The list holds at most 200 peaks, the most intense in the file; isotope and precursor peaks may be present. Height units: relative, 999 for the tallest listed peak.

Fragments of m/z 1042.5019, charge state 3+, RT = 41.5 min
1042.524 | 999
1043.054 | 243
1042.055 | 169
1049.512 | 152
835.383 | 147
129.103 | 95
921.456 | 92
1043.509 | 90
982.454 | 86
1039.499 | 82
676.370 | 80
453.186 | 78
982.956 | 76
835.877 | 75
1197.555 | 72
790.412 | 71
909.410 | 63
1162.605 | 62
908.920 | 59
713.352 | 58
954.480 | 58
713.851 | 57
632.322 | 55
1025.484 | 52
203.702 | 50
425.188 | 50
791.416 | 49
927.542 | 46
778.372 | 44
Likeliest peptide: GGGSGHPYKLGDAIDEDFFLQMNGPEVFK
Estimated probability: 90%
Monoisotopic mass: 3124.4600 Da | Mass error: +7.6 ppm | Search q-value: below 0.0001 | Measured neutral mass: 3124.484 Da
Assignments:
y6+: 676.370
y7+: 790.412
y8+: 921.456
y9+: 1049.512
y10+: 1162.605
b6+: 453.186
b10+: 954.480
b13+: 1197.555
b15++: 713.352
b17++: 835.383
b18++: 908.920
b19++: 982.454
y1-H2O+: 129.103
b15++ iso1: 713.851
y7+ iso1: 791.416
b17++ iso1: 835.877
b19++ iso1: 982.956

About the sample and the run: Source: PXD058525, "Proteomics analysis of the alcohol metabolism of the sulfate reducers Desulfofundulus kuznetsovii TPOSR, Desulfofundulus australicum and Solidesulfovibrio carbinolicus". The sample: material: cells; genotype: wild type; treatment: electron donor: methanol; dose: 20 mM; medium: sulfate basal medium with cobalt and vitamin B12; time: mid-exponential phase. Proteins were cut into peptides with trypsin. Acquisition: HCD on Orbitrap Exploris 480.